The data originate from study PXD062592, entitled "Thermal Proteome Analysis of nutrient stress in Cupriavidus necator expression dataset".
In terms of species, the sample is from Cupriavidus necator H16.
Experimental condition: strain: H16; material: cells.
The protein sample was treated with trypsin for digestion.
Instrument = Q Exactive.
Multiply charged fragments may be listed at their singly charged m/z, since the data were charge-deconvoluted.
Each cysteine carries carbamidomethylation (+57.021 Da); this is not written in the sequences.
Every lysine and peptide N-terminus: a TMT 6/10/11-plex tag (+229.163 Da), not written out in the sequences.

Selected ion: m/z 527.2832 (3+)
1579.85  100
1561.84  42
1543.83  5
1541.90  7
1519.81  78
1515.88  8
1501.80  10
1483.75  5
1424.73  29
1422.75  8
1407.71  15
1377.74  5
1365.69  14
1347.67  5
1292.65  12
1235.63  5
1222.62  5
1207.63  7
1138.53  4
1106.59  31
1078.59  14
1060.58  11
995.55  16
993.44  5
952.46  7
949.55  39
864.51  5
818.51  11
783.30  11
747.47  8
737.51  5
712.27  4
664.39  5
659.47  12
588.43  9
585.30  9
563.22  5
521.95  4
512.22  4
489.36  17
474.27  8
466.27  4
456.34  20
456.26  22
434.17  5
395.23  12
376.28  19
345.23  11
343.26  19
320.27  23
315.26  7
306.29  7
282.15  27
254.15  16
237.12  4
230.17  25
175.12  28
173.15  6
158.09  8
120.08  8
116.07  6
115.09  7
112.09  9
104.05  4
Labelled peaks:
y1 +R 175.12
y3 +GL 345.23
y4 +E 474.27
b1 +L 343.26
b2 +I 456.34
b5 +API 737.51
b8 +AME[+37.9469] 1106.59
b9 +E 1235.63
b10 +G 1292.65
y1-NH3 158.09
y4-H2O 456.26
a1 315.26
a8 1078.59
a9 1207.63
parent 1579.85
M immonium 104.05
R-NH3 immonium 112.09
intact tag 230.17
Candidates: {"LIAPIAMEEGLR, carrying a calcium ion in place of two protons (+37.947 Da) at an undetermined site": "90%"}
Source protein: Elongation factor Tu (tuf1, Q0K5Z9); Protein positions: 365-376; Neutral mass: 1578.828 Da